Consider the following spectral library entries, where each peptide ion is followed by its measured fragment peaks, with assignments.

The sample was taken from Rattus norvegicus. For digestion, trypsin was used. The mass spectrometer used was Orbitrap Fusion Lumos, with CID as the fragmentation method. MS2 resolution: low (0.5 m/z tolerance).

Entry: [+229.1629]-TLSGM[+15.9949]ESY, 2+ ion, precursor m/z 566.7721
182.14 = 86 y1
269.15 = 138 y2
367.95 = 30
376.30 = 121
380.16 = 25 y3-H2O
398.05 = 45 y3
423.78 = 24
432.75 = 116
436.94 = 28
444.23 = 52 b2
447.32 = 33
457.67 = 25
462.17 = 150
467.23 = 147
474.29 = 77
475.48 = 82
476.28 = 999
479.86 = 28
484.02 = 33
489.46 = 67
495.40 = 24
501.35 = 51
508.17 = 24
509.50 = 24
517.30 = 33
520.56 = 27
522.43 = 23
523.38 = 46
530.62 = 24
531.39 = 59 b3
534.73 = 63
543.62 = 70
545.10 = 61 y4
546.38 = 26
548.79 = 309
550.53 = 42
552.68 = 34
554.73 = 61
555.60 = 26
556.72 = 31
557.75 = 728 parent-H2O^2+
558.45 = 47
560.78 = 90
588.43 = 39 b4
605.10 = 70
605.77 = 24
658.31 = 86
659.29 = 44
661.77 = 51
662.42 = 36
679.78 = 30
686.24 = 23
689.20 = 62 y6
693.49 = 63
726.79 = 27
735.39 = 127 b5
859.35 = 24
864.41 = 276 b6
933.39 = 42 b7-H2O
951.44 = 302 b7
952.29 = 25 b7 isotope
958.58 = 40
974.47 = 31
976.58 = 32
Conf.: almost certain